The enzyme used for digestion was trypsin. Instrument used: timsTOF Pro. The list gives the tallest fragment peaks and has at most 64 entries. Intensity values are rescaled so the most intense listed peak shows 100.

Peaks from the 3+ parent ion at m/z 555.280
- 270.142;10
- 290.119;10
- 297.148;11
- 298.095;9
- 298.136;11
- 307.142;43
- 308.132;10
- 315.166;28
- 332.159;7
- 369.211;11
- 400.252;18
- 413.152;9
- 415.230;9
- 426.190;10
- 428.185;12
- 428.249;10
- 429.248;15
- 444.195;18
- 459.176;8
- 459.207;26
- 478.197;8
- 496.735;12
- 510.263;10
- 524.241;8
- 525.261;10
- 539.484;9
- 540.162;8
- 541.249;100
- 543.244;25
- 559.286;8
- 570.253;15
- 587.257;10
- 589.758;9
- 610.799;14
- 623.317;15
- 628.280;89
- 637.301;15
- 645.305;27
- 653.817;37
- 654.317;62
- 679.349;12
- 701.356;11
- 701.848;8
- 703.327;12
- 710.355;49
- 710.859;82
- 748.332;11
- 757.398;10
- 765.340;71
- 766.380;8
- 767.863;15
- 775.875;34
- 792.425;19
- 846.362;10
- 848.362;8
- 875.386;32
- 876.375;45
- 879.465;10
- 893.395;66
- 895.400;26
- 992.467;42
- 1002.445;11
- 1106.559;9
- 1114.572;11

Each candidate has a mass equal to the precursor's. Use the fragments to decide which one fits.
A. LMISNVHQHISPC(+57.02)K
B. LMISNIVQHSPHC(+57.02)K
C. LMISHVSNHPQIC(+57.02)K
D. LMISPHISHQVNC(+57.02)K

B, that is, LMISNIVQHSPHC(+57.02)K.

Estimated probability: 0.99
Assignments: {"int(HC(+57.02))": 298.095, "y2": 307.142, "int(ISN)": 315.166, "int(MIS)": 332.159, "y3-H2O": 426.190, "int(ISNI)": 428.249, "y3": 444.195, "int(HSPH)": 459.207, "y8++": 496.735, "b9-NH3++": 510.263, "y4": 541.249, "b5": 559.286, "y5": 628.280, "y11-NH3++": 645.305, "y11++": 653.817, "b12++": 679.349, "y12-H2O++": 701.356, "y12-NH3++": 701.848, "y12++": 710.355, "y12++ isotope": 710.859, "y6": 765.340, "y13++": 775.875, "y7-H2O": 875.386, "y7-NH3": 876.375, "y7": 893.395, "y8": 992.467, "b10-NH3": 1106.559}